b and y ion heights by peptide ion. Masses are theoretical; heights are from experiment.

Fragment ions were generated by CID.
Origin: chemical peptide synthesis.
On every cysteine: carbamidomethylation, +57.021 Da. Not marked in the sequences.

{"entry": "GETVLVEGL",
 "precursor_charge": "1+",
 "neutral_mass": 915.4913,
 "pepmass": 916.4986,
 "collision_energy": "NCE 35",
 "mzs": [785.4039,728.3825,599.3399,500.2715,629.3868,530.3184,730.4345,387.1874,417.2344],
 "intensities": [100,77,74,24,15,11,8,4,4],
 "ann": ["b8","b7","b6","b5","y6","y5","y7","b4","y4"]}

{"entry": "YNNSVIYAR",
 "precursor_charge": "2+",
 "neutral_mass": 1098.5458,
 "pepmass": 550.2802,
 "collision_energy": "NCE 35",
 "mzs": [522.3035,822.4468,409.2194,621.3719,708.4039,278.1135,479.1885,578.2569,246.1561,691.3409,392.1565,468.7485,936.4897,175.1190,411.7271,854.4043,925.4414],
 "intensities": [100,58,50,40,31,26,19,19,11,9,7,7,6,5,4,4,3],
 "ann": ["y4","y7","y3","y5","y6","b2","b4","b5","y2","b6","b3","y8++","y8","y1","y7++","b7","b8"]}

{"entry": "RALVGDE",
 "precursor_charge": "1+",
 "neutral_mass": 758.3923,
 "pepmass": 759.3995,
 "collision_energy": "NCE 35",
 "mzs": [612.3464,497.3195,341.2296,440.2980,228.1455,419.1772],
 "intensities": [100,4,2,2,1,1],
 "ann": ["b6","b5","b3","b4","b2","y4"]}

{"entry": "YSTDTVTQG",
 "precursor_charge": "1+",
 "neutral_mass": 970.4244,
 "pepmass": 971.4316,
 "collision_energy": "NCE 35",
 "mzs": [896.3996,667.2933,768.3410,467.1772,568.2249,721.3363,505.2617,305.1456,352.1503,404.2140,620.2886,808.3683],
 "intensities": [100,65,20,14,7,6,4,2,2,2,2,1],
 "ann": ["b8","b6","b7","b4","b5","y7","y5","y3","b3","y4","y6","y8"]}

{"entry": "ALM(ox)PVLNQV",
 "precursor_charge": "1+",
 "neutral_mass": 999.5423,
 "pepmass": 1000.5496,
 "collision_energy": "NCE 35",
 "mzs": [669.3930,883.4706,641.3691,816.4284,755.4120,528.2850,473.2718,332.1638,360.1878,429.2166],
 "intensities": [100,51,32,27,18,17,4,2,2,1],
 "ann": ["y6","b8","b6","y7","b7","b5","y4","b3","y3","b4"]}

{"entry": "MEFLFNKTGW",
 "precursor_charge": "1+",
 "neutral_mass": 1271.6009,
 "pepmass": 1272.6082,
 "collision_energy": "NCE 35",
 "mzs": [1011.4968,1068.5183,1012.5251,910.4492,752.3726,605.3042,491.2613,865.4567,668.3112,782.3542,521.2429,408.1588,1141.5676],
 "intensities": [100,44,31,22,18,17,15,15,14,13,8,7,1],
 "ann": ["b8","b9","y8","b7","y6","y5","y4","y7","b5","b6","b4","b3","y9"]}

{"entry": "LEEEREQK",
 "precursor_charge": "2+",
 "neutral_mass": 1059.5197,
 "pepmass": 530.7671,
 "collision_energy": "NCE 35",
 "mzs": [786.3629,818.4003,409.7038,243.1339,474.2251,914.4214,560.3151,689.3577,372.1765,275.1714,501.2191,657.3203,947.4429,404.2140,329.1638,345.1825],
 "intensities": [100,78,58,52,40,36,34,33,21,18,15,11,11,5,3,2],
 "ann": ["b6","y6","y6++","b2","y7++","b7","y4","y5","b3","y2","b4","b5","y7","y3","b5++","y5++"]}